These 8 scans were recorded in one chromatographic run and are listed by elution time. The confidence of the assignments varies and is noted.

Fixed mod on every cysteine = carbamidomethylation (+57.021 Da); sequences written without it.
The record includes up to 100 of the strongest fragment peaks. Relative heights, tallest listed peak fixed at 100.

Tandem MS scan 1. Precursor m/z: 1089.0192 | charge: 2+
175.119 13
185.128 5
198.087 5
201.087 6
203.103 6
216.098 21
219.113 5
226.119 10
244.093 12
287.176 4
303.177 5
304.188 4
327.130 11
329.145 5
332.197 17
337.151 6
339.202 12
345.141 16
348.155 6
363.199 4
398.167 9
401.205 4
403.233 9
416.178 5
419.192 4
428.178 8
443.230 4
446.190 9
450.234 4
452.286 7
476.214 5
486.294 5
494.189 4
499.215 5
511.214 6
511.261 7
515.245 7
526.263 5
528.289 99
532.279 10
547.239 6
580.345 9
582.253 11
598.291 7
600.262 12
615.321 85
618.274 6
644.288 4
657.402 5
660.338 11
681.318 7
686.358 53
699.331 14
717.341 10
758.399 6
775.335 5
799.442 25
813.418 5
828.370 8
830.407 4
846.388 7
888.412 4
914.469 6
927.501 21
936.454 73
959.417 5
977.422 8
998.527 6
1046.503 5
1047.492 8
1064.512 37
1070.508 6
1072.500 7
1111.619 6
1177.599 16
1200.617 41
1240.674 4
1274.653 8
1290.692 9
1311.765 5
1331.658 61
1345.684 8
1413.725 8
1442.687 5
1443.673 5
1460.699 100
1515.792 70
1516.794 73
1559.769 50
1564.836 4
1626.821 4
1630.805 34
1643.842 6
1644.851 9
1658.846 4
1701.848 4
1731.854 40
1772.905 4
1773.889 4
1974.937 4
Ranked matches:
- TTN[Deamidated]QTAVEMICQLASPQQR (prob. 95%)
Annotation:
* 175.119 = y1
* 185.128 = internal-LA
* 203.103 = b2
* 216.098 = internal-N[Deamidated]Q-CO
* 226.119 = internal-PQ
* 244.093 = internal-N[Deamidated]Q
* 303.177 = y2
* 327.130 = internal-TN[Deamidated]Q-H2O
* 345.141 = internal-TN[Deamidated]Q
* 401.205 = internal-TAVE
* 416.178 = internal-N[Deamidated]QTA
* 428.178 = b4-H2O
* 446.190 = b4
* 511.261 = y4-NH3
* 528.289 = y4
* 547.239 = b5
* 598.291 = y5-NH3
* 600.262 = b6-H2O
* 615.321 = y5
* 618.274 = b6
* 686.358 = y6
* 699.331 = b7-H2O
* 717.341 = b7
* 799.442 = y7
* 828.370 = b8-H2O
* 846.388 = b8
* 927.501 = y8
* 959.417 = b9-H2O
* 977.422 = b9
* 1070.508 = y9-NH3
* 1072.500 = b10-H2O
* 1200.617 = y10
* 1331.658 = y11
* 1442.687 = y12-H2O
* 1443.673 = y12-NH3
* 1460.699 = y12
* 1559.769 = y13
* 1630.805 = y14
* 1731.854 = y15
* 1974.937 = y17

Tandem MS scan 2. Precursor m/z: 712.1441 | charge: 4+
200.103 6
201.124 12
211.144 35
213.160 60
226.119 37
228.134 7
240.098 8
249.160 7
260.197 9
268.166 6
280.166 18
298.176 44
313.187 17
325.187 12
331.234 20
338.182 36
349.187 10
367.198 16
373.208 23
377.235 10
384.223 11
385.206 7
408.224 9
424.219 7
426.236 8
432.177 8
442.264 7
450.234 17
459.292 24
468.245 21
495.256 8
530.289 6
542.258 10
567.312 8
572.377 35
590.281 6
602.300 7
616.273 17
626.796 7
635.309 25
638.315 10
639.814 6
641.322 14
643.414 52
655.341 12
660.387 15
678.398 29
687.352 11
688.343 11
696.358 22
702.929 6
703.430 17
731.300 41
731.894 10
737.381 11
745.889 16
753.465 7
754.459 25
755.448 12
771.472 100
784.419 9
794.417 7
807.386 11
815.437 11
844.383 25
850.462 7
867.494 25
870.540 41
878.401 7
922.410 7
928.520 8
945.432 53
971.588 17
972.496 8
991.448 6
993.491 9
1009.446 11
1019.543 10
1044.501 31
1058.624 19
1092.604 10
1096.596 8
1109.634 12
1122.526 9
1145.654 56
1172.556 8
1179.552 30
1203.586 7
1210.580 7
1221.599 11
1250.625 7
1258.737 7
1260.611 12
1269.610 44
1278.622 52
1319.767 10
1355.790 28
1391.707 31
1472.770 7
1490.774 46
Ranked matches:
- VLN[Deamidated]GLKETYN[Deamidated]SLGVPISSTVQAIQAIK (prob. 80%)
- VLN[Deamidated]GLKETYN[Deamidated]SGLVPISSTVQAIQAIK (prob. 5%)
The order of two neighbouring residues is in doubt.
Annotation (best match):
* 200.103 = internal-QA
* 201.124 = internal-SL
* 211.144 = internal-PI
* 213.160 = b2
* 228.134 = internal-VQ
* 260.197 = y2
* 280.166 = internal-PIS-H2O
* 298.176 = internal-PIS
* 313.187 = internal-QAI
* 331.234 = y3
* 367.198 = b4-H2O
* 384.223 = internal-AIQA
* 385.206 = b4
* 442.264 = y4-NH3
* 459.292 = y4
* 572.377 = y5
* 602.300 = b11-H2O^2
* 643.414 = y6
* 678.398 = y13^2
* 687.352 = b13-H2O^2
* 696.358 = b13^2
* 737.381 = b14-NH3^2
* 745.889 = b14^2
* 771.472 = y7
* 794.417 = b15^2
* 870.540 = y8
* 971.588 = y9
* 1019.543 = b9
* 1058.624 = y10
* 1145.654 = y11
* 1203.586 = b11-H2O
* 1221.599 = b11
* 1258.737 = y12
* 1355.790 = y13
* 1391.707 = b13
* 1472.770 = b14-H2O
* 1490.774 = b14

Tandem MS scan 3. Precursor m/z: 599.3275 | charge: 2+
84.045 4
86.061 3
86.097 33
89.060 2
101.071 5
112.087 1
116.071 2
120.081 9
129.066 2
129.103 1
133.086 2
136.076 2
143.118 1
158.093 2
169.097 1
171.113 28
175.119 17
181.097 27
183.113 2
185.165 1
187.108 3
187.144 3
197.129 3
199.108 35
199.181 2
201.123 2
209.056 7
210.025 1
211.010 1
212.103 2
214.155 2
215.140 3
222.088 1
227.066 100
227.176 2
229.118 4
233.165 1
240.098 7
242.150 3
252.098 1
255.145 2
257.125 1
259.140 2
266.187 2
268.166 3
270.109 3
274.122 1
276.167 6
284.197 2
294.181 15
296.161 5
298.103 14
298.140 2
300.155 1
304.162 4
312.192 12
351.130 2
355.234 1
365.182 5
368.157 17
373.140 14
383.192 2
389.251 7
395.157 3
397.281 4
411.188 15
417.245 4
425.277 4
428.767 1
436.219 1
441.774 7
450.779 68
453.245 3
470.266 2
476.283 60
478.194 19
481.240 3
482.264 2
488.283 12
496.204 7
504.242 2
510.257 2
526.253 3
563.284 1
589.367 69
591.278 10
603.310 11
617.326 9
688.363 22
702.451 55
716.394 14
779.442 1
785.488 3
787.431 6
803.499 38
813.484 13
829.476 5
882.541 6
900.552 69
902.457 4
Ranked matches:
- EN[Ammonia-loss]APTLLSLTR (prob. 75%)
Annotation:
* 84.045 = imm. E-H2O
* 86.097 = imm. L/I
* 112.087 = imm. R-NH3
* 158.093 = y1-NH3
* 169.097 = internal-AP
* 171.113 = internal-PT-CO
* 175.119 = y1
* 181.097 = internal-PT-H2O
* 183.113 = internal-LS-H2O
* 187.144 = internal-TL-CO
* 197.129 = internal-TL-H2O
* 199.108 = internal-PT
* 199.181 = internal-LL-CO
* 201.123 = internal-LS
* 209.056 = b2-H2O
* 215.140 = internal-TL
* 227.066 = b2
* 227.176 = internal-LL
* 259.140 = y2-NH3
* 270.109 = a3
* 276.167 = y2
* 294.181 = internal-PTL-H2O
* 298.103 = b3
* 312.192 = internal-PTL
* 389.251 = y3
* 395.157 = b4
* 425.277 = internal-PTLL
* 441.774 = y8-H2O^2
* 450.779 = y8^2
* 476.283 = y4
* 478.194 = b5-H2O
* 496.204 = b5
* 589.367 = y5
* 591.278 = b6-H2O
* 702.451 = y6
* 785.488 = y7-H2O
* 803.499 = y7
* 882.541 = y8-H2O
* 900.552 = y8

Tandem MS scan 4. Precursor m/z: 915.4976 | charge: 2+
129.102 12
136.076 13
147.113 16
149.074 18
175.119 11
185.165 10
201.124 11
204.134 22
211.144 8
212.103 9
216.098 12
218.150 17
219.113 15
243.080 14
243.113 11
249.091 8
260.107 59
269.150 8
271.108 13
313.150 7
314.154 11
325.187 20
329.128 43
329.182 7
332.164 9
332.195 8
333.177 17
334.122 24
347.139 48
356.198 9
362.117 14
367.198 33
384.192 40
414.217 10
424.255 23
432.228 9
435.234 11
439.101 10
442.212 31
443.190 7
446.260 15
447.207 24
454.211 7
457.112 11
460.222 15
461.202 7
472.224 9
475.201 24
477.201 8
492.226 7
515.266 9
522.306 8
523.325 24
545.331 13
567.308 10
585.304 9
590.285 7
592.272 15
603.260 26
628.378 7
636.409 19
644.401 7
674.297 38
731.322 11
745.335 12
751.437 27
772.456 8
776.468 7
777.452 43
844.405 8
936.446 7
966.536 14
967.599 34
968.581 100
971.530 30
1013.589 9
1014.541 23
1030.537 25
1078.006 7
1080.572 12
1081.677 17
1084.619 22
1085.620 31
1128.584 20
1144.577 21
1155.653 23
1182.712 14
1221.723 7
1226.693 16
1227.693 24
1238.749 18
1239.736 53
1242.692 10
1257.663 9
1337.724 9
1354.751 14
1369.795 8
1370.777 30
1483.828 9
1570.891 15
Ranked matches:
- MQSLMGTIPVQVVLN[Deamidated]AK (prob. 98%)
Annotation:
* 129.102 = y1-H2O
* 147.113 = y1
* 201.124 = y2-NH3
* 218.150 = y2
* 243.080 = b2-NH3
* 260.107 = b2
* 314.154 = internal-SLM-H2O
* 325.187 = internal-PVQ
* 329.128 = b3-H2O
* 329.182 = internal-QSL
* 332.164 = internal-SLM
* 333.177 = y3
* 347.139 = b3
* 424.255 = internal-PVQV
* 432.228 = a4
* 442.212 = b4-H2O
* 446.260 = y4
* 460.222 = b4
* 523.325 = internal-PVQVV
* 545.331 = y5
* 636.409 = internal-PVQVVL
* 644.401 = y6
* 731.322 = b7-H2O
* 772.456 = y7
* 844.405 = b8-H2O
* 968.581 = y9
* 1182.712 = y11
* 1221.723 = y12-H2O
* 1239.736 = y12
* 1370.777 = y13
* 1570.891 = y15

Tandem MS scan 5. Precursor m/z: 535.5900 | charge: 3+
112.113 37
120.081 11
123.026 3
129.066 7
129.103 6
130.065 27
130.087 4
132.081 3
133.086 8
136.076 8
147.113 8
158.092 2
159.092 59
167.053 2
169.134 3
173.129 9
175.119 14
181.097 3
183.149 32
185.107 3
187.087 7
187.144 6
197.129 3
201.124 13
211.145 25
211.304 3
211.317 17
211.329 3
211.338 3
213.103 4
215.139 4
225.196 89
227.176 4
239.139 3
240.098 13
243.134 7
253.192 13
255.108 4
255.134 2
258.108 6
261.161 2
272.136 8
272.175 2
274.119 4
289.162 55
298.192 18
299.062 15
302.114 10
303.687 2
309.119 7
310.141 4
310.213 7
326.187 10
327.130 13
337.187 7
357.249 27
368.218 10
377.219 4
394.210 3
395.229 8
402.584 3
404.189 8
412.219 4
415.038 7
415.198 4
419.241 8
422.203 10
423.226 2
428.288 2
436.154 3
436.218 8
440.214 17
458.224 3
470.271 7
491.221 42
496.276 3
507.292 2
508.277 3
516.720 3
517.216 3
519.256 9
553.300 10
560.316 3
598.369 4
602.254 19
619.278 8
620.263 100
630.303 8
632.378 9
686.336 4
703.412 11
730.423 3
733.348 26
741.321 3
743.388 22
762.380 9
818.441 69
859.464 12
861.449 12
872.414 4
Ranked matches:
- EQSLIDWLESN[Deamidated]NR (prob. 99%)
Annotation:
* 158.092 = y1-NH3
* 159.092 = imm. W
* 175.119 = y1
* 240.098 = b2-H2O
* 258.108 = b2
* 272.136 = y2-NH3
* 289.162 = y2
* 327.130 = b3-H2O
* 404.189 = y3
* 415.198 = internal-IDW
* 440.214 = b4-H2O
* 458.224 = b4
* 491.221 = y4
* 553.300 = b5-H2O
* 602.254 = y5-H2O
* 620.263 = y5
* 686.336 = b6
* 733.348 = y6
* 872.414 = b7

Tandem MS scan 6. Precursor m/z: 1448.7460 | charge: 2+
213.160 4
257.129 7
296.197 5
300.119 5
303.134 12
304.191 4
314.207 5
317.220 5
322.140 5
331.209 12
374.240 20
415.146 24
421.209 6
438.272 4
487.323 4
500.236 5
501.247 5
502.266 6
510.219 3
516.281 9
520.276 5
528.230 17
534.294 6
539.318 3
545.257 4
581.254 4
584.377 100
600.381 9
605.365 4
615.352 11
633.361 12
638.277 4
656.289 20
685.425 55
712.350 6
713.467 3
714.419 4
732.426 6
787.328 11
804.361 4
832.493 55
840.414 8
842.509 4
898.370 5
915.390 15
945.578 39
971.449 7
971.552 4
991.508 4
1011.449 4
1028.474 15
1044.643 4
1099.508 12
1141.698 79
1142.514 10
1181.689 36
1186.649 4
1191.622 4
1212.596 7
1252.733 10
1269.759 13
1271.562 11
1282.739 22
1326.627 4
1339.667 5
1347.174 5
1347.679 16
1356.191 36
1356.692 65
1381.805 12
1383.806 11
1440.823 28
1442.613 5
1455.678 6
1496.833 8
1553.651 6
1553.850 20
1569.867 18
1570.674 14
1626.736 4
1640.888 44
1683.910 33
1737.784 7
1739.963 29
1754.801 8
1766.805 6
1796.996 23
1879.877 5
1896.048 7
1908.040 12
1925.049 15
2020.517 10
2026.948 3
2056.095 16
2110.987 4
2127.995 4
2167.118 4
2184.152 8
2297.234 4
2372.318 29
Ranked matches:
- ALPSN[Deamidated]DIQMQLNEGNQPVIFTPLGGLK via the M+1 peak (prob. 90%)
Annotation:
* 213.160 = internal-VI
* 300.119 = internal-PSN[Deamidated]
* 317.220 = y3
* 374.240 = y4
* 415.146 = internal-PSN[Deamidated]D
* 438.272 = internal-QPVI
* 487.323 = y5
* 501.247 = internal-IQMQ
* 528.230 = internal-PSN[Deamidated]DI
* 581.254 = b6-H2O
* 584.377 = y6
* 656.289 = internal-PSN[Deamidated]DIQ
* 685.425 = y7
* 712.350 = b7
* 832.493 = y8
* 840.414 = b8
* 945.578 = y9
* 971.449 = b9
* 1044.643 = y10
* 1099.508 = b10
* 1141.698 = y11
* 1212.596 = b11
* 1252.733 = y12-NH3
* 1269.759 = y12
* 1326.627 = b12
* 1347.174 = y25-H2O^2
* 1347.679 = y25-NH3^2
* 1356.191 = y25^2
* 1356.692 = y25^2 iso1
* 1383.806 = y13
* 1440.823 = y14
* 1455.678 = b13
* 1569.867 = y15
* 1626.736 = b15
* 1683.910 = y16
* 1737.784 = b16-NH3
* 1754.801 = b16
* 1796.996 = y17
* 1908.040 = y18-NH3
* 1925.049 = y18
* 2056.095 = y19
* 2167.118 = y20-NH3
* 2184.152 = y20
* 2297.234 = y21

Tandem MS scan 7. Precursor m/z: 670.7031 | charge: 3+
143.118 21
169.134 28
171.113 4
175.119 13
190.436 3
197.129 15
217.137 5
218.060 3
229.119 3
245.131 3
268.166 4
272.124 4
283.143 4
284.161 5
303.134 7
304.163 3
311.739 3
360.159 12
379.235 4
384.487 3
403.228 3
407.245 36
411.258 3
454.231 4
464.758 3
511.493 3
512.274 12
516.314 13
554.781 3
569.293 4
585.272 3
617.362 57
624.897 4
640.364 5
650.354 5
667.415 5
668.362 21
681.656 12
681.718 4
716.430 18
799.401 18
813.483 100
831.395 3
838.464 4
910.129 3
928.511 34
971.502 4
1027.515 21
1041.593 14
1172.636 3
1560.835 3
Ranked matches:
- GIPVSLN[Deamidated]GVMLDPVTLVER (prob. 90%)
Annotation:
* 143.118 = a2
* 169.134 = internal-PV-CO
* 171.113 = b2
* 175.119 = y1
* 197.129 = internal-PV
* 217.137 = internal-ML-CO
* 229.119 = internal-LN[Deamidated]
* 245.131 = internal-ML
* 268.166 = b3
* 272.124 = internal-N[Deamidated]GV
* 284.161 = internal-PVS
* 304.163 = y2
* 360.159 = internal-MLD
* 403.228 = y3
* 407.245 = y7^2
* 411.258 = internal-PVTL
* 464.758 = y8^2
* 512.274 = internal-PVSLN[Deamidated]
* 516.314 = y4
* 569.293 = internal-PVSLN[Deamidated]G
* 617.362 = y5
* 716.430 = y6
* 813.483 = y7
* 838.464 = b9
* 928.511 = y8
* 1041.593 = y9
* 1172.636 = y10

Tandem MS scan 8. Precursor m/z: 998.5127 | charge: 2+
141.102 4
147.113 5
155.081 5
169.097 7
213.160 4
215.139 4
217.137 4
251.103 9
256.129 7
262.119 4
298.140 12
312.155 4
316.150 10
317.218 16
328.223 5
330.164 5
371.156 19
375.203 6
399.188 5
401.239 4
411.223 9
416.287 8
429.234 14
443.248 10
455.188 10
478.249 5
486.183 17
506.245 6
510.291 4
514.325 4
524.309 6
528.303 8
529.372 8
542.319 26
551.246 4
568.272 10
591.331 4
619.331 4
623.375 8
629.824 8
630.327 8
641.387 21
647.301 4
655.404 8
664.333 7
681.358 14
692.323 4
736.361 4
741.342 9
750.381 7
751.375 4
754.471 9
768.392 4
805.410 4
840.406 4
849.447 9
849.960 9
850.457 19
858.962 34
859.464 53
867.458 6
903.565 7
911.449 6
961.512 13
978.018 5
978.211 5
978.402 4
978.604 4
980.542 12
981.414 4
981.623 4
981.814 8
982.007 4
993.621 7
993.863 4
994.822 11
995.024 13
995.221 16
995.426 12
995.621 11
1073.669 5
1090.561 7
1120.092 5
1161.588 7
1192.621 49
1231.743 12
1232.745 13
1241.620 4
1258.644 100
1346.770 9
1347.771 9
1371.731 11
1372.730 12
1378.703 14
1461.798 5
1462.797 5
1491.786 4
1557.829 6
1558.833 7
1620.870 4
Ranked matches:
- DYPGTDN[Deamidated]GTGLFQVLVGLK via the M+1 peak (prob. 75%)
Annotation:
* 147.113 = y1
* 251.103 = a2
* 317.218 = y3
* 416.287 = y4
* 529.372 = y5
* 849.960 = y17-H2O^2
* 850.457 = y17-NH3^2
* 858.962 = y17^2
* 859.464 = y17^2 iso1
* 903.565 = y8
* 1073.669 = y10
* 1231.743 = y12
* 1232.745 = y12 iso1
* 1346.770 = y13
* 1347.771 = y13 iso1
* 1461.798 = y14
* 1462.797 = y14 iso1

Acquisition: Organism of origin: Synechocystis sp. PCC 6803 substr. GT-I. Conditions of this sample: strain: PCC 6803 substrain GT-I; material: cells; medium: BG-11; setting: turbidostat photobioreactor, artificial day-night light regime, 7% CO2. Digestion of the proteins employed trypsin. Spectra were acquired by HCD fragmentation; the instrument was Q Exactive HF.